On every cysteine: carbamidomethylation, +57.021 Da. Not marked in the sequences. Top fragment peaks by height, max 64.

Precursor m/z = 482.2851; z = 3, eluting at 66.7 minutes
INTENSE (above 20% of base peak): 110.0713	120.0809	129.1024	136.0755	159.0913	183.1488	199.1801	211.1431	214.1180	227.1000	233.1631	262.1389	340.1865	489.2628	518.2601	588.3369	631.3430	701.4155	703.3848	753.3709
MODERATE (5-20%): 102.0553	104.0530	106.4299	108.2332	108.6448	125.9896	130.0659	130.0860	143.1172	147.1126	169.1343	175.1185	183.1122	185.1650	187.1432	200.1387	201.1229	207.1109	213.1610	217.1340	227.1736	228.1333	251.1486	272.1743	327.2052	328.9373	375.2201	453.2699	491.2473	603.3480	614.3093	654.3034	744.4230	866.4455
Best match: KYPEILLVNLDK - very strong
Modified residues: none
Molecular formula: C68H113N15O19
Precursor error: -0.2 ppm
Matched intensity: 40%
Backbone bonds with an ion: 8 of 11
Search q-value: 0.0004
Order not shown by the fragments: K1-E4
Marked peaks:
| m/z | ion |
|---|---|
| 588.3369 | y(5) |
| 701.4155 | y(6) |
| 129.1024 | y(1)-18 |
| 340.1865 | int. PEI |
| 489.2628 | y(4) |
| 631.3430 | b(5) |
| 518.2601 | b(4) |
| 136.0755 | immonium Y |
| 262.1389 | y(2) |
| 147.1126 | y(1) |
| 614.3093 | b(5)-17 |
| 453.2699 | int. PEIL |
| 375.2201 | y(3) |
| 744.4230 | b(6) |
| 130.0860 | y(1)-17 |
| 102.0553 | immonium E |
| 603.3480 | a(5) |

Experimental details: Sample conditions: organism: human gut metagenome; material: feces; clinical group: healthy; extract: protein fraction from sequential DNA/RNA/protein extraction, in-gel tryptic digest. The protein sample was treated with trypsin for digestion. Acquisition instrument: Q Exactive HF.